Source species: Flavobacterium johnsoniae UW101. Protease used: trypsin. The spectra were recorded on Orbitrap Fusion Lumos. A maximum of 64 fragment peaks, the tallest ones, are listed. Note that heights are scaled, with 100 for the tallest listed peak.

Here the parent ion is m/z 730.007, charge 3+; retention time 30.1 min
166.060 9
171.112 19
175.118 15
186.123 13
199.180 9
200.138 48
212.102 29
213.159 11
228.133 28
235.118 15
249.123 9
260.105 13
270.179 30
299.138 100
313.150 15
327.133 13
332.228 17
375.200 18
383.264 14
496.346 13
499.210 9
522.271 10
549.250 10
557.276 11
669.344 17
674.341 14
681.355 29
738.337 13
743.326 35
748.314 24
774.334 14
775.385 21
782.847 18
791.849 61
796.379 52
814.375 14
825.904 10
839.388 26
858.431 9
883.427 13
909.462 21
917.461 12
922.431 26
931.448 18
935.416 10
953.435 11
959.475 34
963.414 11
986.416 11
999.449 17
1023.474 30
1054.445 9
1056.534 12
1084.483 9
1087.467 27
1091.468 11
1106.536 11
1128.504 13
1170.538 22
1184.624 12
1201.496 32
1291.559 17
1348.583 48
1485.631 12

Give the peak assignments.
mz,ion
299.138,a(2)
313.150,internal PNT
327.133,b(2)
332.228,y(3)
681.355,y(6)
775.385,y(13)^2
796.379,y(7)
825.904,y(14)^2
909.462,y(8)
931.448,y(16)^2
1056.534,y(9)
1184.624,y(10)

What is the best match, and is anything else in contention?
YYPNTSYDKFIN[Deamidated]SFDGKK
Probability: 0.99

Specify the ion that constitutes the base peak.
The ion a(2) gives the peak at m/z 299.138; it corresponds to the first 2 residues (YY), charge 1+, minus CO.

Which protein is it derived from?
Multifunctional fusion protein (secDF, A5FHP4), residues 777 to 794.

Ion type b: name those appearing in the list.
b2.

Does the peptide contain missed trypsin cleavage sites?
Yes, 2: after K9 and K17.